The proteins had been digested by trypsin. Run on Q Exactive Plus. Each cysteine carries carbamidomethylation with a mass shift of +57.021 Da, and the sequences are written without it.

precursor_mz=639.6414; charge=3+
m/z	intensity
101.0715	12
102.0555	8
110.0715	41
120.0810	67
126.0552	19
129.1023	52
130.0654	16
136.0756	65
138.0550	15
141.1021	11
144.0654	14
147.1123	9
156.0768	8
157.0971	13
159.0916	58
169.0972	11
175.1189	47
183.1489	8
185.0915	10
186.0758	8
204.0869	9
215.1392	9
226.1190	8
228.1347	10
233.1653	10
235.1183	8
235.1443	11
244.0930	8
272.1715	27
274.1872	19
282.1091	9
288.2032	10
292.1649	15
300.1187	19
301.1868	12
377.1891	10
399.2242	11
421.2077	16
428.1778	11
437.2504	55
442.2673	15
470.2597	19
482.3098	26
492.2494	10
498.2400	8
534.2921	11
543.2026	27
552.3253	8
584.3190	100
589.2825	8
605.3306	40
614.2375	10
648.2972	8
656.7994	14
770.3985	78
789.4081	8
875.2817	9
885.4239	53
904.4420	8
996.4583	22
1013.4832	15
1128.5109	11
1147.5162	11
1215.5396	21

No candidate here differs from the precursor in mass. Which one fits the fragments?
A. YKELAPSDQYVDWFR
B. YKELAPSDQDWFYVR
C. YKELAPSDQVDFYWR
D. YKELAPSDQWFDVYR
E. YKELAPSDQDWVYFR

B = YKELAPSDQDWFYVR. b and y ions with a match: 12 for A, 17 for B, 12 for C, 13 for D and 15 for E.

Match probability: 99%
Assignments:
ion	m/z
immonium Q	101.07
immonium E	102.06
immonium F	120.08
immonium Y	136.08
AP-CO internal	141.10
PS-CO internal	157.10
immonium W	159.09
AP internal	169.10
y(1)	175.12
PS internal	185.09
DQ internal	244.09
y(2)	274.19
PSD-H2O internal	282.11
b(2)	292.16
PSD internal	300.12
y(5)-NH3++	377.19
b(3)	421.21
PSDQ internal	428.18
y(3)	437.25
KELA internal	442.27
y(7)-H2O++	498.24
b(4)	534.29
PSDQD internal	543.20
y(4)	584.32
b(5)	605.33
y(10)++	656.80
y(5)	770.40
b(7)	789.41
y(6)	885.42
b(8)	904.44
y(7)-NH3	996.46
y(7)	1013.48
y(8)	1128.51
b(10)	1147.52
y(9)	1215.54